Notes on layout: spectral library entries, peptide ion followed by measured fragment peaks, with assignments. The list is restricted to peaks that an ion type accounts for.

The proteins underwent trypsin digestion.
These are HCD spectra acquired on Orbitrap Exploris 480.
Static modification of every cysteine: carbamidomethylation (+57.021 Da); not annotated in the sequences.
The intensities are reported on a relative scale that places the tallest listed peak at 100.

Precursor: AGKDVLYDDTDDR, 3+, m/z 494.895
101.071; 5 <a2> / 136.076; 100 <imm(Y)> / 175.119; 20 <y1> / 290.146; 24 <y2> / 372.185; 10 <b4>
405.171; 12 <y3> / 471.255; 21 <b5> / 506.219; 20 <y4> / 584.340; 40 <b6> / 621.245; 30 <y5>
718.260; 7 <y6-H2O> / 736.274; 47 <y6> / 881.324; 5 <y7-H2O> / 899.337; 15 <y7>
ID confidence: secure

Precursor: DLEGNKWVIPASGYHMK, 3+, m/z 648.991
110.071; 11 <imm(H)> / 129.102; 20 <y1-H2O> / 136.076; 16 <imm(Y)> / 147.113; 12 <y1> / 201.123; 70 <a2>
229.117; 12 <b2> / 445.712; 42 <y8^2> / 657.320; 9 <b6> / 722.327; 24 <y6> / 793.365; 17 <y7>
843.396; 27 <b7> / 890.417; 100 <y8> / 942.466; 50 <b8> / 1055.541; 14 <b9>
ID confidence: secure